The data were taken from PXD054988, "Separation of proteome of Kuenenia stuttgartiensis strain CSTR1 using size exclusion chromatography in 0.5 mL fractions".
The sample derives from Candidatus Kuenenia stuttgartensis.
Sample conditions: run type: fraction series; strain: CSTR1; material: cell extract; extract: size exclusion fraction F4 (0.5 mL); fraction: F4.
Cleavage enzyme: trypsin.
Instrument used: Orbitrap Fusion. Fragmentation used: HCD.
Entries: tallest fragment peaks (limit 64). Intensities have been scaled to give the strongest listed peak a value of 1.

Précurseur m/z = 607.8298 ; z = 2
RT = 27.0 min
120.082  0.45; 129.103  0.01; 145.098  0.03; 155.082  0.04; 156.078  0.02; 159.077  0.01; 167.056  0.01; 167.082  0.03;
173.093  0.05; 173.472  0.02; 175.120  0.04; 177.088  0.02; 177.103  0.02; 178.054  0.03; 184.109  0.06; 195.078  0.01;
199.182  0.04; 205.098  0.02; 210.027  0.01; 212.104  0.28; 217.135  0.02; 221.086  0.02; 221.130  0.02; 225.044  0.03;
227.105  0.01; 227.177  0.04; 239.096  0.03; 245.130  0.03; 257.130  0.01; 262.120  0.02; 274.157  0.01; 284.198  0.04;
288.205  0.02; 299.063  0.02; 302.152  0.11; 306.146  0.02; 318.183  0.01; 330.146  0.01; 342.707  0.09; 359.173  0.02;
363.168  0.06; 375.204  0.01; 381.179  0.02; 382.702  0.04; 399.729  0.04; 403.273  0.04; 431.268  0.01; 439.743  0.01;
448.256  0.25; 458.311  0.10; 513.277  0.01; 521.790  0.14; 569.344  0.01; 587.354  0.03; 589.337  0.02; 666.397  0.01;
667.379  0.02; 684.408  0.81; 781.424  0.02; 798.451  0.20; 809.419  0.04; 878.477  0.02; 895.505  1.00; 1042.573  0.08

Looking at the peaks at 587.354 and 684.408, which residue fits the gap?
Spacing 97.054 -> proline (P), residue mass 97.053.

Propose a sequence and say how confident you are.
ATFPNPEGLLR
Reliability: 99%
Also possible: none close

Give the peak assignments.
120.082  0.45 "imm F"; 129.103  0.01 "?"; 145.098  0.03 "a2"; 155.082  0.04 "b2-H2O"; 156.078  0.02 "?"; 159.077  0.01 "?"; 167.056  0.01 "?"; 167.082  0.03 "?";
173.093  0.05 "b2"; 173.472  0.02 "?"; 175.120  0.04 "y1"; 177.088  0.02 "?"; 177.103  0.02 "?"; 178.054  0.03 "?"; 184.109  0.06 "int. PN-CO"; 195.078  0.01 "?";
199.182  0.04 "int. LL-CO"; 205.098  0.02 "?"; 210.027  0.01 "?"; 212.104  0.28 "int. PN"; 217.135  0.02 "int. FP-CO"; 221.086  0.02 "?"; 221.130  0.02 "?"; 225.044  0.03 "?";
227.105  0.01 "int. PE"; 227.177  0.04 "int. LL"; 239.096  0.03 "?"; 245.130  0.03 "int. FP"; 257.130  0.01 "?"; 262.120  0.02 "?"; 274.157  0.01 "?"; 284.198  0.04 "int. GLL";
288.205  0.02 "y2"; 299.063  0.02 "?"; 302.152  0.11 "b3-H2O"; 306.146  0.02 "?"; 318.183  0.01 "?"; 330.146  0.01 "?"; 342.707  0.09 "y6^2"; 359.173  0.02 "int. FPN";
363.168  0.06 "?"; 375.204  0.01 "?"; 381.179  0.02 "?"; 382.702  0.04 "?"; 399.729  0.04 "y7^2"; 403.273  0.04 "?"; 431.268  0.01 "?"; 439.743  0.01 "y8-NH3^2";
448.256  0.25 "y8^2"; 458.311  0.10 "y4"; 513.277  0.01 "y9-NH3^2"; 521.790  0.14 "y9^2"; 569.344  0.01 "y5-H2O"; 587.354  0.03 "y5"; 589.337  0.02 "?"; 666.397  0.01 "y6-H2O";
667.379  0.02 "y6-NH3"; 684.408  0.81 "y6"; 781.424  0.02 "y7-NH3"; 798.451  0.20 "y7"; 809.419  0.04 "?"; 878.477  0.02 "y8-NH3"; 895.505  1.00 "y8"; 1042.573  0.08 "y9"

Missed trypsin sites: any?
No.

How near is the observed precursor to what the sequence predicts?
theoretical_mz=607.8300; error=-0.4 ppm.